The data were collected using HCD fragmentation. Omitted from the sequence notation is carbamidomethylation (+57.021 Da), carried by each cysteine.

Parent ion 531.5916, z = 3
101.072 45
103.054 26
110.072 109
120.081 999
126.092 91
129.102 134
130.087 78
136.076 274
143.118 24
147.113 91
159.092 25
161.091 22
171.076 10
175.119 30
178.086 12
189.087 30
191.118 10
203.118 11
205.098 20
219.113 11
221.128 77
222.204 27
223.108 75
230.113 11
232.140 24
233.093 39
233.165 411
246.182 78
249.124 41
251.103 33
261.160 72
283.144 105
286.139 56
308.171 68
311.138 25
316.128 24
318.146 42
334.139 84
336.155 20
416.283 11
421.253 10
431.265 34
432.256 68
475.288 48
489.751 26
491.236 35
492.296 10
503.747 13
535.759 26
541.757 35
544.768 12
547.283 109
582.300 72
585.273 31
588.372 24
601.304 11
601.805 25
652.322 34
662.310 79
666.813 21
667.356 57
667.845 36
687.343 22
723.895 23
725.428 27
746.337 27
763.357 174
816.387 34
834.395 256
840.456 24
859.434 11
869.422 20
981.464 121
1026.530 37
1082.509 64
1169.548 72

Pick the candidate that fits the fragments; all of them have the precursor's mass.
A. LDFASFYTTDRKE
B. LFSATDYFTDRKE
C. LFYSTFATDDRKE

Candidate C. Matches among the b and y ions: 2 for A, 4 for B and 13 for C.

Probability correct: 0.99
Peak identities:
- Imm-F, 120.081
- Imm-Y, 136.076
- internal ST-CO, 161.091
- internal ST-H2O, 171.076
- internal ST, 189.087
- internal FA-CO, 191.118
- internal FA, 219.113
- internal TF-CO, 221.128
- internal YS-CO, 223.108
- internal YS-H2O, 233.093
- a2, 233.165
- internal TF, 249.124
- internal YS, 251.103
- b2, 261.160
- internal FY-CO, 283.144
- internal FY, 311.138
- internal STF-H2O, 318.146
- internal STF, 336.155
- y3, 432.256
- y8 2+, 491.236
- y9 2+, 541.757
- y4, 547.283
- y10 2+, 585.273
- y5, 662.310
- y11 2+, 666.813
- y6-NH3, 746.337
- y6, 763.357
- y7-H2O, 816.387
- y7, 834.395
- y8, 981.464
- y9, 1082.509
- y10, 1169.548